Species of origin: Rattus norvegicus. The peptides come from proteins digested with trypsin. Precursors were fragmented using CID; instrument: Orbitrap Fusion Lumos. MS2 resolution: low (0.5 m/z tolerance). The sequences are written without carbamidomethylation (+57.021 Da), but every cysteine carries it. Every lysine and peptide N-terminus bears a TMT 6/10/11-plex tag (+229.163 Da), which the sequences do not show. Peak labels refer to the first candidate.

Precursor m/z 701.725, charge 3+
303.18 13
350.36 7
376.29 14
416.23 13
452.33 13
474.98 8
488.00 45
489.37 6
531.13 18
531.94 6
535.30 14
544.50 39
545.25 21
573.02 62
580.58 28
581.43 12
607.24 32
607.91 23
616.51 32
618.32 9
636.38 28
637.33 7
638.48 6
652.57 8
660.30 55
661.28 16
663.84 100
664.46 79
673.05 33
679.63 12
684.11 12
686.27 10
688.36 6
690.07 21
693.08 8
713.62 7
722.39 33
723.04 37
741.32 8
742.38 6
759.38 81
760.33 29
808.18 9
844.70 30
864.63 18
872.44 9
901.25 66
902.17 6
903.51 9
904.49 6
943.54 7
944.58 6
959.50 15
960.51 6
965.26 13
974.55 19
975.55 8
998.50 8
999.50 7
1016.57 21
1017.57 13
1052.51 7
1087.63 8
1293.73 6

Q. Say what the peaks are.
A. 303.18: y2 | 416.23: y3 | 545.25: y4 | 660.30: y5 | 759.38: y6 | 872.44: y7 | 959.50: y8 | 1016.57: y9 | 686.27: y13^2 | 535.30: b3 | 636.38: b4 | 903.51: b7 | 452.33: b7^2 | 974.55: b8 | 488.00: b8^2 | 1087.63: b9 | 544.50: b9^2 | 573.02: b10^2 | 616.51: b11^2 | 673.05: b12^2 | 722.39: b13^2 | 844.70: b15^2 | 901.25: b16^2 | 965.26: b17^2 | 741.32: y6-H2O | 998.50: y9-H2O | 618.32: b4-H2O | 607.24: b11-H2O^2 | 663.84: b12-H2O^2 | 713.62: b13-H2O^2 | 637.33: b4 iso1 | 661.28: y5 iso1 | 760.33: y6 iso1 | 904.49: b7 iso1 | 960.51: y8 iso1 | 975.55: b8 iso1 | 1017.57: y9 iso1

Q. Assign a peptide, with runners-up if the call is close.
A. {"SAFTPGLALGSLVDEIQR": 0.99}

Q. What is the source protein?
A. Peroxisomal bifunctional enzyme (Ehhadh, P07896), residues 67 to 84.